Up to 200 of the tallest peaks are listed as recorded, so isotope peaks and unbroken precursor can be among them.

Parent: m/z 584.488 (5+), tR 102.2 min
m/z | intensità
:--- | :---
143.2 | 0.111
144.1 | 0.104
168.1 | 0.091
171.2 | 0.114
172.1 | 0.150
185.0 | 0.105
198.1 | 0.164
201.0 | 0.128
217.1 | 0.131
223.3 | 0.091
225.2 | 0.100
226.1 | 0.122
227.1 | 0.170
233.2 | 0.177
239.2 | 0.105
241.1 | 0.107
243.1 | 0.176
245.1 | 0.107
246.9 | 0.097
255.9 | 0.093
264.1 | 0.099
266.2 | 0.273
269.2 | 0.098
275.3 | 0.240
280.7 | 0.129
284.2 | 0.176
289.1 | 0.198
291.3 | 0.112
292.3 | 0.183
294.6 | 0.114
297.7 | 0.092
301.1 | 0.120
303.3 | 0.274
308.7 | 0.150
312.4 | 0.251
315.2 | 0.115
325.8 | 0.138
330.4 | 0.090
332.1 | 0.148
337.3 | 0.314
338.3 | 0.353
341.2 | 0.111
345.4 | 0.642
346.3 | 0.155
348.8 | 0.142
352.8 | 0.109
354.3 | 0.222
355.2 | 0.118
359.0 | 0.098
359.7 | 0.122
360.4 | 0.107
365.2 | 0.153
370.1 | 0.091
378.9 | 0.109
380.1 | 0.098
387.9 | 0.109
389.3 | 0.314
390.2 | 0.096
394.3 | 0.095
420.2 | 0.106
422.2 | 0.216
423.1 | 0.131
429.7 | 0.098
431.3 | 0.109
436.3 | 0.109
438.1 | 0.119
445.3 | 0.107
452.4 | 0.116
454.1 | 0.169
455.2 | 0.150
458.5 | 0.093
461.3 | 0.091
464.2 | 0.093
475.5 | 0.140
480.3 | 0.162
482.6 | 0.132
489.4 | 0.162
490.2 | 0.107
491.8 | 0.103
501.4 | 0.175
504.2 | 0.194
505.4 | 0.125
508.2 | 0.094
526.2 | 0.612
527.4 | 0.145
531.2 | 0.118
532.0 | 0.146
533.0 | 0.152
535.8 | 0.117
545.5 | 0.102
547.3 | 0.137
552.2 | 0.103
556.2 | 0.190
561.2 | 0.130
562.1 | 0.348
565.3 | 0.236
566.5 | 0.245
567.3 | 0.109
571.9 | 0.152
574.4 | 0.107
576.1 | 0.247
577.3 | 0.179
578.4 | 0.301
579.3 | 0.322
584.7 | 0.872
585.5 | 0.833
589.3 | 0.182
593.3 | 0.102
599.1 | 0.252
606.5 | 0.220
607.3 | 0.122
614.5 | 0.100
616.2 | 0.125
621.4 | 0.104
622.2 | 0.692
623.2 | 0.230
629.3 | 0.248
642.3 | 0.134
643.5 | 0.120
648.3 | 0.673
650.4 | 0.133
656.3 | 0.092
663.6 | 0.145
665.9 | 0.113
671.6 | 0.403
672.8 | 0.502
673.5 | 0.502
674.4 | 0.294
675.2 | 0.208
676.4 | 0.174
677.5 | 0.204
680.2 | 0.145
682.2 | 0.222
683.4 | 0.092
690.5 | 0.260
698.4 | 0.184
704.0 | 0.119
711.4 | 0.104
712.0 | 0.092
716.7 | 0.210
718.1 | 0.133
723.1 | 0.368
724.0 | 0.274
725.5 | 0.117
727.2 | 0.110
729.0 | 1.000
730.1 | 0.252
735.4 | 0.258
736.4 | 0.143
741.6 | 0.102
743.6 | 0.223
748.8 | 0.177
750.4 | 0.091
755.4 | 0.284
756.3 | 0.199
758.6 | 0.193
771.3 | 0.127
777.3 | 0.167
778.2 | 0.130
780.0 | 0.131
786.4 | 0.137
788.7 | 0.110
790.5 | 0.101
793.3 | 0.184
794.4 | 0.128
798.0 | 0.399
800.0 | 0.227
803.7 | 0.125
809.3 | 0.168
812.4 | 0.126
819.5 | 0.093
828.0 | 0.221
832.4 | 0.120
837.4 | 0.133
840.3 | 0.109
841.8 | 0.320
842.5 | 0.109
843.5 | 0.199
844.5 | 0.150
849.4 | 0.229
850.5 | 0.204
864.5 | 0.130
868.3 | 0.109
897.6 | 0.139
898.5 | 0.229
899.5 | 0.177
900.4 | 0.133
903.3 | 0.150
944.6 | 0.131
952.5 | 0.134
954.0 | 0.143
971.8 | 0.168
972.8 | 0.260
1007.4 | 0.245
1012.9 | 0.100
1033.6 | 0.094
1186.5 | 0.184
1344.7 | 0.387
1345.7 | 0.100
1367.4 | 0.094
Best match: GAHNGQGLGNAFLSHISAC(+125.05)DGIFHLTR
Certainty: high
Modifications: N-ethylmaleimide on C19
Theoretical neutral mass: 2917.4042 Da
Bonds covered: 14 of 26
Observed mass: 2917.404 Da
Fragment ions: 389.3 y3 | 526.2 y4 | 673.5 y5 | 337.3 y5++ | 786.4 y6 | 843.5 y7 | 1186.5 y9 | 1344.7 y11 | 672.8 y11++ | 798.0 y13++ | 841.8 y14++ | 648.3 y16+++ | 729.0 y19+++ | 266.2 b3 | 565.3 b6 | 622.2 b7 | 735.4 b8 | 578.4 b18+++ | 390.2 y3 M+1 | 623.2 b7 M+1 | 736.4 b8 M+1 | 1345.7 y11 M+1

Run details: Species in the dataset: Homo sapiens and Mus musculus. Recorded for this sample: extract: in-gel tryptic digest. Protease used: trypsin. Instrument used: Orbitrap Fusion Lumos. Fragmentation used: HCD. Fragment m/z values are accurate only to about 0.5.